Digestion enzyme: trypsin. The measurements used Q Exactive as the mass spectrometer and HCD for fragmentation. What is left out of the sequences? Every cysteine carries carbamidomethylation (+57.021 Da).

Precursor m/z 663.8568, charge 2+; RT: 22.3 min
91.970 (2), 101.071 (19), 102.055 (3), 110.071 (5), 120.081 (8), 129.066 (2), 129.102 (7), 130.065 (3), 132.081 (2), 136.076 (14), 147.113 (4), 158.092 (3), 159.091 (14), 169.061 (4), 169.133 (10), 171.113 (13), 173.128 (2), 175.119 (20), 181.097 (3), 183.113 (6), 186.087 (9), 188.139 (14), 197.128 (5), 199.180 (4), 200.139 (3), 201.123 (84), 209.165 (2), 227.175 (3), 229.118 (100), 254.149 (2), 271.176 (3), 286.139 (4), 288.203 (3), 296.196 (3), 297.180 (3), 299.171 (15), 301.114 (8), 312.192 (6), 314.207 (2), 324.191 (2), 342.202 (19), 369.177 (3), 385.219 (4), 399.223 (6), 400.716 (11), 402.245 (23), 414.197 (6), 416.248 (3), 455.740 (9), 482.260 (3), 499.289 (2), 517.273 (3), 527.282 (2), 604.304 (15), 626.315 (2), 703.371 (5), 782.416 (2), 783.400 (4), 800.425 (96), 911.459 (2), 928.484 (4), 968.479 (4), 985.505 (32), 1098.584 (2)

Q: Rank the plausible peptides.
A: DLIGQPVSDNIR
Estimated probability: 99%

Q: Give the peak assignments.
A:
- imm. Q, 101.071
- y1-NH3, 158.092
- int. PV-CO, 169.133
- int. IG, 171.113
- y1, 175.119
- int. GQ, 186.087
- int. PV, 197.128
- int. LI-CO, 199.180
- a2, 201.123
- int. LI, 227.175
- b2, 229.118
- y2-NH3, 271.176
- y2, 288.203
- int. IGQ, 299.171
- a3, 314.207
- b3-H2O, 324.191
- b3, 342.202
- y3-NH3, 385.219
- b4, 399.223
- y7++, 400.716
- y3, 402.245
- y8-H2O++, 455.740
- a5, 499.289
- y4, 517.273
- b5, 527.282
- y5, 604.304
- int. PVSDNI, 626.315
- y6, 703.371
- y7-H2O, 782.416
- y7-NH3, 783.400
- y7, 800.425
- y8-NH3, 911.459
- y8, 928.484
- y9-NH3, 968.479
- y9, 985.505
- y10, 1098.584

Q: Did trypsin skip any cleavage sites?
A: No, none.

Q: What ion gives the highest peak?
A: m/z 229.118: b2, the first 2 residues (DL), charge 1+.

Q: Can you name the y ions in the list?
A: y1, y2, y3, y4, y5, y6, y7, y8, y9 and y10.

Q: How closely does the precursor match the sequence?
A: Against the calculated m/z of 663.8542, the error is +3.9 ppm.